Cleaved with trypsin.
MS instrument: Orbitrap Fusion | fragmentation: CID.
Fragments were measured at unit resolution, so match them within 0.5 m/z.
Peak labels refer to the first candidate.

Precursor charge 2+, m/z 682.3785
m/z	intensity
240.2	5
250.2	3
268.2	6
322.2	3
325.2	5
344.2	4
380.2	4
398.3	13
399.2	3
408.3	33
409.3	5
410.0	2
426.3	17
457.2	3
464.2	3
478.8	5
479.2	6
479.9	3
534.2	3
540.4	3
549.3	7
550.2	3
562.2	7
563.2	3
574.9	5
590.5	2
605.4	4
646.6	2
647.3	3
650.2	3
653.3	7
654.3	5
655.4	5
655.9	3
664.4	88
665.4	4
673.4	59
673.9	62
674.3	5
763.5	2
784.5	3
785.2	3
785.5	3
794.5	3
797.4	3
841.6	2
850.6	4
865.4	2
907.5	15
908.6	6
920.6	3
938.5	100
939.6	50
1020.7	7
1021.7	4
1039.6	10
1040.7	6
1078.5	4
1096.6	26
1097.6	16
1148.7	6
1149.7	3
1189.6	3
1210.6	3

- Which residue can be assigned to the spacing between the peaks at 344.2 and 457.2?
  The gap comes to 113.0. The residue that fits is leucine or isoleucine (L/I), residue mass 113.1.

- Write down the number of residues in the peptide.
  13 residues long.

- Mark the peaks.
  - 464.2: y4
- 664.4: y6 +SL
- 763.5: y7 +V
- 850.6: y8 +S
- 907.5: y9 +G
- 1020.7: y10 +L
- 1148.7: y11 +Q
- 344.2: b3 +SQQ
- 457.2: b4 +L
- 647.3: y6-NH3
- 673.9: p-H2O++
- 665.4: y6 isotope
- 908.6: y9 isotope
- 1021.7: y10 isotope
- 1149.7: y11 isotope

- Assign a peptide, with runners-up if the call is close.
  SQQLGSVSLFVAK
Estimated confidence: high, 99%
Alternatives: -

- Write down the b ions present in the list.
  b3 and b4.

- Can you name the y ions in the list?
  y4, y6, y7, y8, y9, y10 and y11.